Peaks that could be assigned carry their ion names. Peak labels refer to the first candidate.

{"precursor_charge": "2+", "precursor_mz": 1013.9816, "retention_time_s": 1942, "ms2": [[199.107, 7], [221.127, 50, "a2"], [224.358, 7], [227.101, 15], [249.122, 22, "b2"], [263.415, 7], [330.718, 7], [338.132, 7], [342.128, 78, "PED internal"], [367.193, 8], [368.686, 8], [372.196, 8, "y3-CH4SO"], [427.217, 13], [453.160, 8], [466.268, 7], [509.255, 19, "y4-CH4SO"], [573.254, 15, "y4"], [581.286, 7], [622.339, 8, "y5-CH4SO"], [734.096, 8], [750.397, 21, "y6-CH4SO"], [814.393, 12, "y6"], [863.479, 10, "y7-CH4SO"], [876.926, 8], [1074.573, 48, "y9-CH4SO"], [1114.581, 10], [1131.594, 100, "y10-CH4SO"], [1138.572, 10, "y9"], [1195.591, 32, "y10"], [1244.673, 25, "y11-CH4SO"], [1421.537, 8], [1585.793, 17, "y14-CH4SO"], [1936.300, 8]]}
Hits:
1) TFEPEDIGPNIQLHM[+15.9949]NR: high, 90%
Theoretical neutral mass: 2025.9578 Da
Intensity explained: 77%
Taxon: Flavobacterium johnsoniae
Order not fixed by the main ion series: T1-F2, E3-I7, P9-I11, Q12-L13, H14-R17

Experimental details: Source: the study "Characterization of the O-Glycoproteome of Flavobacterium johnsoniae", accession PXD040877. Derived from Flavobacterium johnsoniae UW101. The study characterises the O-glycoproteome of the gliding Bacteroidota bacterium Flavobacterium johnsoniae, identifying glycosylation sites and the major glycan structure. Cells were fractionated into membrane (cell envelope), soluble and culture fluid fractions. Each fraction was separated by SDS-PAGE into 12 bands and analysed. The sample: strain: UW101; material: soluble fraction; extract: SDS-PAGE gel bands, trypsin digest. Proteins were digested with trypsin. MS instrument: Orbitrap Fusion Lumos.